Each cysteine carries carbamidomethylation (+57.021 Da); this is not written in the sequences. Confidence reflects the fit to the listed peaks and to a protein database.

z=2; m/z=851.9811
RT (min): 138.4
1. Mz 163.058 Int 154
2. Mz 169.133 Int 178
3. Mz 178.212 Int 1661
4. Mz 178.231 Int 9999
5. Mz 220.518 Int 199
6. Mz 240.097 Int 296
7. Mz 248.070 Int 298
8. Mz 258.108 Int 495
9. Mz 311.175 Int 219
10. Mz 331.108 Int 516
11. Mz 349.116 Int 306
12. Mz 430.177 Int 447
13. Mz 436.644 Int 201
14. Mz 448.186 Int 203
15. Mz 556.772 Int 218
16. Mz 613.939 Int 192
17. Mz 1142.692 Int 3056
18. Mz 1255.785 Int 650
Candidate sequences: {"SCTVLPTIPVLLFSR": 0.90}
Modified residues: only the fixed ones | Precursor error: -0.7 ppm | Order not shown by the fragments: S1-C2, P6-R15
Peak assignments: 248.070 is b2, 331.108 is b3-H2O, 349.116 is b3, 430.177 is b4-H2O, 448.186 is b4, 1142.692 is y10, 1255.785 is y11

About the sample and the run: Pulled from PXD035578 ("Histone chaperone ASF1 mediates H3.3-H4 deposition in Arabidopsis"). The sample material stems from Arabidopsis thaliana. Conditions of this sample: strain: Col-0; method: IP-MS, 140 min gradient, Orbitrap. Digested with trypsin. The fragments were produced by HCD.